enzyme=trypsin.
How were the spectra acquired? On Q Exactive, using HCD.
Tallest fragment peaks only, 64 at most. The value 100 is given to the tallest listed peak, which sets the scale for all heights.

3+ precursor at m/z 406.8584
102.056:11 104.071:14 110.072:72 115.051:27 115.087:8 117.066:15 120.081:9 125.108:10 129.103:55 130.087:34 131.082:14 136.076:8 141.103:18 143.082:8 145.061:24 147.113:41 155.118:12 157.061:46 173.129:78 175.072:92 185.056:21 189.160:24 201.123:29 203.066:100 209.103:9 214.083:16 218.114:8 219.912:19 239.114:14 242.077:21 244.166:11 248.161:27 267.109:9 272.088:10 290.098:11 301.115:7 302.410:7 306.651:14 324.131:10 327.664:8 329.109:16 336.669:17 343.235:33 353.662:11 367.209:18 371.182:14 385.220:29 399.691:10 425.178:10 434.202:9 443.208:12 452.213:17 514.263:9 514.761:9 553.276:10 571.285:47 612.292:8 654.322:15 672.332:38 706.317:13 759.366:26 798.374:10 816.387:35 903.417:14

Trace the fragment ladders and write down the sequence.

The 3+ precursor at m/z 406.8584 corresponds to a neutral mass of 1217.553 Da.

y-ion ladder, read starting at the C-terminus, from H2O plus a proton (19.018):
y1 147.113: +128.095 = K
y2 248.161: +101.048 = T
y3 385.220: +137.059 = H
y4 514.263: +129.043 = E
y5 571.285: +57.022 = G
y6 672.332: +101.047 = T
y7 759.366: +87.034 = S
y8 816.387: +57.021 = G
y9 903.417: +87.030 = S
End of the y ladder to MH+: 315.14 = residues not identified by this step

These singly charged ions give only part of the sequence: {315.14}SGSTGEHTK.

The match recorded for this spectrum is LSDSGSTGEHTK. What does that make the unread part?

315.14 Da is LSD, whose residues add up to 315.143.
Its calculated mass is 1217.552 Da, and the precursor gives 1217.553.

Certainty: confident, 99%
Peak labels:
ion	m/z
imm(E)	102.06
imm(H)	110.07
internal SG-CO	117.07
y1-H2O	129.10
y1-NH3	130.09
internal SG	145.06
y1	147.11
a2	173.13
internal SD-CO	175.07
internal SD-H2O	185.06
b2	201.12
internal SD	203.07
internal HT	239.11
y2	248.16
internal EH	267.11
internal SDS-H2O	272.09
internal SDS	290.10
internal GEH	324.13
y6-H2O(2+)	327.66
y6(2+)	336.67
y3-H2O	367.21
y7-H2O(2+)	371.18
y3	385.22
y8-H2O(2+)	399.69
internal TGEH	425.18
y9-H2O(2+)	443.21
y9(2+)	452.21
y4	514.26
y5-H2O	553.28
y5	571.29
y6-H2O	654.32
y6	672.33
y7	759.37
y8-H2O	798.37
y8	816.39
y9	903.42